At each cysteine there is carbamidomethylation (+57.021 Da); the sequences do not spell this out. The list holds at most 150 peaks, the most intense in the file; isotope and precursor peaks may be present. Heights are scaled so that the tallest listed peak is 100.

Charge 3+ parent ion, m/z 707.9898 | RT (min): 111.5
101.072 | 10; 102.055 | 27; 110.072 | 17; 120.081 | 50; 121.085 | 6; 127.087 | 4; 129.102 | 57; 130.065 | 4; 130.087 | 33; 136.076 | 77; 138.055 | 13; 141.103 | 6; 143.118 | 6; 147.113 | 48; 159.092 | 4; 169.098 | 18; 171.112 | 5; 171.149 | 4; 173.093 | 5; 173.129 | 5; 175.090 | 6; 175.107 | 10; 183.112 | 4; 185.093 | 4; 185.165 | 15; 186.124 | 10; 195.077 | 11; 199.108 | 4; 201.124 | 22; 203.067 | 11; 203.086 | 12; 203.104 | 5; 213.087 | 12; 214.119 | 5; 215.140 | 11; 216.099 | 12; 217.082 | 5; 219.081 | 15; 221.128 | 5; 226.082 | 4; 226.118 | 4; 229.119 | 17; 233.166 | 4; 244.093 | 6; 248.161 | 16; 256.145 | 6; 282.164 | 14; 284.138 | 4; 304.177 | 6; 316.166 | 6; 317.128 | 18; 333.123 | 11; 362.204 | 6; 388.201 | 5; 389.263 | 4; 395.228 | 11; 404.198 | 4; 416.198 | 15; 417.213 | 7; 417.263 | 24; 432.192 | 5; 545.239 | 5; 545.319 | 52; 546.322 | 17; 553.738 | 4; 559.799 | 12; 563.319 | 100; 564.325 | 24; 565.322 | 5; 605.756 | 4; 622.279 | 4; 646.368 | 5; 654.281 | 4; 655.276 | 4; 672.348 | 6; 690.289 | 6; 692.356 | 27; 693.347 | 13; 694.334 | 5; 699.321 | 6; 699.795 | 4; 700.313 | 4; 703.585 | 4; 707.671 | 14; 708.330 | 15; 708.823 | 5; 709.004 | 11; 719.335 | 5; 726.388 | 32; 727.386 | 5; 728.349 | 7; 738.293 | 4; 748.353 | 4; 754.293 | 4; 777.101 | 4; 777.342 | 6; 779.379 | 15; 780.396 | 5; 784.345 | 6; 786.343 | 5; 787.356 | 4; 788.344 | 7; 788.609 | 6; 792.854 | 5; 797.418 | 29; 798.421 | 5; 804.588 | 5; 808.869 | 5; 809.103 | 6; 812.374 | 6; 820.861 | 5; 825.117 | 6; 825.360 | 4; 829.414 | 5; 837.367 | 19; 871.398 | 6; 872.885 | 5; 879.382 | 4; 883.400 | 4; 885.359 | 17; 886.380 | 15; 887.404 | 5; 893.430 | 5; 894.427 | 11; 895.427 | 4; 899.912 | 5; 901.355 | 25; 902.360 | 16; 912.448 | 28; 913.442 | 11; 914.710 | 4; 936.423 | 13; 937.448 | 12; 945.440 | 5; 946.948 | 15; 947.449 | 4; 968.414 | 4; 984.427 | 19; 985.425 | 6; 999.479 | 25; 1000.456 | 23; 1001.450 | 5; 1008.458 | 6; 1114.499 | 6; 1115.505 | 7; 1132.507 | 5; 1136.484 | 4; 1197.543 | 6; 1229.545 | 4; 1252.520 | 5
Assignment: RFLQM[+15.9949]SNDDSDAYPAFTK
ID confidence: 0.99
Chemical formula: C92H136N24O32S | Error: +0.1 ppm | Source protein: 2-oxoglutarate dehydrogenase-like, mitochondrial (OGDHL, Q9ULD0) | Location: 784-801 | Protein's organism: Homo sapiens | Observed mass: 2120.948 Da
Ions assigned:
  101.07 Imm-Q
  120.08 Imm-F
  121.09 Imm-F 13C
  129.10 y1-18
  130.09 y1-17
  136.08 Imm-Y
  141.10 int(PA-28)
  147.11 y1
  169.10 int(PA)
  203.07 int(DS)
  248.16 y2
  282.16 y5^2
  304.18 b2
  316.17 int(PAF)
  389.26 a3
  395.23 y3
  417.21 int(PAFT)
  417.26 b3
  545.32 b4
  546.32 b4 13C
  553.74 b9-17^2
  563.32 y5
  564.33 y5 13C
  605.76 b10^2
  692.36 b5
  726.39 y6
  727.39 y6 13C
  779.38 b6
  780.40 y7-17
  797.42 y7
  798.42 y7 13C
  893.43 b7
  894.43 y8-18
  895.43 y8-18 13C
  912.45 y8
  999.48 y9
  1008.46 b8
  1114.50 y10
  1115.51 y10 13C
  1229.55 y11

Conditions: Biological source: Homo sapiens. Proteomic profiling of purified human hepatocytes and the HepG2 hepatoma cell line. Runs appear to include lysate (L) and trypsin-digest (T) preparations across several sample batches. Fragmented by HCD.